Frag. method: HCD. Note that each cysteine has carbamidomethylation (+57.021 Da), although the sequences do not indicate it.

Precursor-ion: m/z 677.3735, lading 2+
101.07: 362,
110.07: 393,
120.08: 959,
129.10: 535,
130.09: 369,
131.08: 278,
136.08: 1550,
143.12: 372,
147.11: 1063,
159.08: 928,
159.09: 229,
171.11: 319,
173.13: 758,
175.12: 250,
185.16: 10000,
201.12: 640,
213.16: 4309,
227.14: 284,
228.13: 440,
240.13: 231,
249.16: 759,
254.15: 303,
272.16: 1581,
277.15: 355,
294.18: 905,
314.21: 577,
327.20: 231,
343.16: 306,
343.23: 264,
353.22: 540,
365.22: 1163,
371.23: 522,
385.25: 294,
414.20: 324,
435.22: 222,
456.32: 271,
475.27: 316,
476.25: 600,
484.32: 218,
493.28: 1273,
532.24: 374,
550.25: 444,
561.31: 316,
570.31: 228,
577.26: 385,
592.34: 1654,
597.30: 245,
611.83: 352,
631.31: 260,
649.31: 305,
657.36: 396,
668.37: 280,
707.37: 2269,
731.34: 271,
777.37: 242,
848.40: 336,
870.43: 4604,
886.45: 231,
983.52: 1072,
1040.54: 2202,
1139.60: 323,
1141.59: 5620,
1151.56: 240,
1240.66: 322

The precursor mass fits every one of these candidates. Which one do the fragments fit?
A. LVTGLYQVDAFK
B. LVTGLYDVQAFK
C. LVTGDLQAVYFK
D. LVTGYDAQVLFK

LVTGLYDVQAFK, candidate B. Series b and y, matched ions: 13 for A, 15 for B, 9 for C and 12 for D.

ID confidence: firm
Peak annotations:
* 147.11 = y1+
* 294.18 = y2+
* 365.22 = y3+
* 493.28 = y4+
* 592.34 = y5+
* 707.37 = y6+
* 870.43 = y7+
* 983.52 = y8+
* 1040.54 = y9+
* 1141.59 = y10+
* 1240.66 = y11+
* 213.16 = b2+
* 314.21 = b3+
* 371.23 = b4+
* 484.32 = b5+
* 129.10 = y1-H2O+
* 130.09 = y1-NH3+
* 277.15 = y2-NH3+
* 475.27 = y4-H2O+
* 476.25 = y4-NH3+
* 611.83 = y11-H2O++
* 353.22 = b4-H2O+
* 185.16 = a2+
* 343.23 = a4+
* 456.32 = a5+
* 668.37 = p-H2O++
* 131.08 = internal-TG-CO
* 143.12 = internal-GL-CO
* 159.08 = internal-TG
* 171.11 = internal-GL
* 173.13 = internal-VT-CO
* 201.12 = internal-VT
* 228.13 = internal-VQ
* 254.15 = internal-TGL-H2O
* 272.16 = internal-TGL
* 343.16 = internal-DVQ
* 414.20 = internal-DVQA
* 435.22 = internal-TGLY
* 101.07 = Imm-Q
* 120.08 = Imm-F
* 136.08 = Imm-Y